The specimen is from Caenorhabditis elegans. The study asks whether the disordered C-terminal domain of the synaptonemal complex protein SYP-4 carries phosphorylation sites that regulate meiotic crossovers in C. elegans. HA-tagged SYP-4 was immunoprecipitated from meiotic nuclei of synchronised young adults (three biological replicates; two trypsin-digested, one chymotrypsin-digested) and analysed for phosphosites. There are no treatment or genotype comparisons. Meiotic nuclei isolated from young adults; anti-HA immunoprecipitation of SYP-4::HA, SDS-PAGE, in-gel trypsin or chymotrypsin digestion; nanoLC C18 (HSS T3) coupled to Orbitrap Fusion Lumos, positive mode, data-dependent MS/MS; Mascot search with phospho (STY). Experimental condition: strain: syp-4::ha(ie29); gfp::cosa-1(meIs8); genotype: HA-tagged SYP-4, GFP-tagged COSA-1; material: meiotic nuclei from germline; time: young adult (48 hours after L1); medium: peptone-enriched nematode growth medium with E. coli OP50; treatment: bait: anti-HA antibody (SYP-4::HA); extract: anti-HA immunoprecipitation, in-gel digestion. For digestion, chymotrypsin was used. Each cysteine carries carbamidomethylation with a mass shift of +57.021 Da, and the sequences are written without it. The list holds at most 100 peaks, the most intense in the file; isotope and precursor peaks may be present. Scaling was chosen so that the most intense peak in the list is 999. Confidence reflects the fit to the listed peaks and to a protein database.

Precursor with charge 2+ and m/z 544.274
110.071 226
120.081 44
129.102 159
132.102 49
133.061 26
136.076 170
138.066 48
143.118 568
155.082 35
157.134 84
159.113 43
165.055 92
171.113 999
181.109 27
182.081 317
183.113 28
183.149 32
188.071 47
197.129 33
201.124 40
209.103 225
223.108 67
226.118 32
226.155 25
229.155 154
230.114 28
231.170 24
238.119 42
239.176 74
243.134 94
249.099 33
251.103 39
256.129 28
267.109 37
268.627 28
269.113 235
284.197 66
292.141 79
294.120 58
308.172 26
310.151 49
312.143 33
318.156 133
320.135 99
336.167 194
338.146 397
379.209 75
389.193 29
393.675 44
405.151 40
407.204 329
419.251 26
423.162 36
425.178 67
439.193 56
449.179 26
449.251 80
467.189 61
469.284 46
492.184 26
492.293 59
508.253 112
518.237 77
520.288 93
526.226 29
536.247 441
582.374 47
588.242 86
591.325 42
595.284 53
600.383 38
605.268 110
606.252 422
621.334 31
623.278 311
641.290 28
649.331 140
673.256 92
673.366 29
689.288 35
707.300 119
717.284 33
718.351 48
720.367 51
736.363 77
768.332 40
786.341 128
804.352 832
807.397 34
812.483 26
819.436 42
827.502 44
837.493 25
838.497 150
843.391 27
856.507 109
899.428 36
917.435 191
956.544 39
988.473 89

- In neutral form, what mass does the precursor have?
  The expression (m/z − 1.00728) × 2 evaluates to 1086.533 Da.

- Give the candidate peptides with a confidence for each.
  VALPTHAESY (confident)

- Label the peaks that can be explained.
  171.113: b2; 804.352: y7; 143.118: a2; 536.247: int(PTHAE); 606.252: y5; 338.146: int(HAE); 407.204: int(PTHA); 182.081: y1; 623.278: int(PTHAES); 269.113: y2; 110.071: imm. H; 209.103: int(HA); 336.167: int(PTH); 917.435: y8; 136.076: imm. Y; 318.156: int(PTH-H2O); 786.341: y7-H2O; 707.300: y6; 320.135: int(HAE-H2O); 988.473: y9; 588.242: y5-H2O; 449.251: int(LPTH); 292.141: int(THA-H2O); 425.178: int(HAES); 284.197: b3; 439.193: int(THAE); 310.151: int(THA); 393.675: y7-H2O++; 819.436: b8; 251.103: y2-H2O; 899.428: y8-H2O; 689.288: y6-H2O; 181.109: int(HA-CO)

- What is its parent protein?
  Ribosome biogenesis protein BOP1 homolog (Y48B6A.1, Q9U2A9), residues 236 to 245.

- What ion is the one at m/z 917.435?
  That peak, m/z 917.435, is y8: the last 8 residues (LPTHAESY), charge 1+.

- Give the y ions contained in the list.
  y1, y2, y5, y6, y7, y8 and y9.

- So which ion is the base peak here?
  The ion b2 accounts for m/z 171.113: the first 2 residues (VA), charge 1+.